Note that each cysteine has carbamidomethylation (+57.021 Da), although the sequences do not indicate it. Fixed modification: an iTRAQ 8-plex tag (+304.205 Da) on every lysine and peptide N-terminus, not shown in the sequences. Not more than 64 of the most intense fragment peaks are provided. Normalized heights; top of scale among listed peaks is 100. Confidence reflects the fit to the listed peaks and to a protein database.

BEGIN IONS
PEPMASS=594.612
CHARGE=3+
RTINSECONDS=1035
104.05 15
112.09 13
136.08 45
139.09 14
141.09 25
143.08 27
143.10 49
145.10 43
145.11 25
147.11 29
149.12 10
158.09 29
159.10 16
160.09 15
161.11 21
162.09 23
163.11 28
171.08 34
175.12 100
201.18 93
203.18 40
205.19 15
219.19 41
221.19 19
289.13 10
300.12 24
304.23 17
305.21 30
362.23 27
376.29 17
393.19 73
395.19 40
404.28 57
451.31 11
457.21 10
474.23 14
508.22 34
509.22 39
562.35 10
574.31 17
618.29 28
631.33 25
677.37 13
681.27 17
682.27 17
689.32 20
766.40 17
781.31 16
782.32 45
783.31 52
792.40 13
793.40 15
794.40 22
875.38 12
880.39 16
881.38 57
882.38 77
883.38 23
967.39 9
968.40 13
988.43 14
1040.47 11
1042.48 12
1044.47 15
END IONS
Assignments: {"175.12": "y1", "474.23": "y4", "618.29": "y6", "689.32": "y7", "875.38": "y9", "988.43": "y10", "362.23": "b1", "574.31": "b3", "631.33": "b4", "794.40": "b5", "158.09": "y1-NH3", "457.21": "y4-NH3", "766.40": "a5", "300.12": "int. P[Oxidation]GE", "112.09": "imm(R-NH3)", "136.08": "imm(Y)"}
Top candidate: GPDGYP[Oxidation]GEAGSP[Oxidation]GER - more likely than not, 75%

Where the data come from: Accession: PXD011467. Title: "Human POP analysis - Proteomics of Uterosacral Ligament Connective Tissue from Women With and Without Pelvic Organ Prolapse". Species sampled: Homo sapiens. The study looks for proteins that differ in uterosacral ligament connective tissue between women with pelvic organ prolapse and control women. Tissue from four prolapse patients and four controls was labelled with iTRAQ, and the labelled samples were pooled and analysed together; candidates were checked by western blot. Sample details: material: uterosacral ligament connective tissue. Cleavage enzyme: trypsin. The instrument in this experiment was Q Exactive.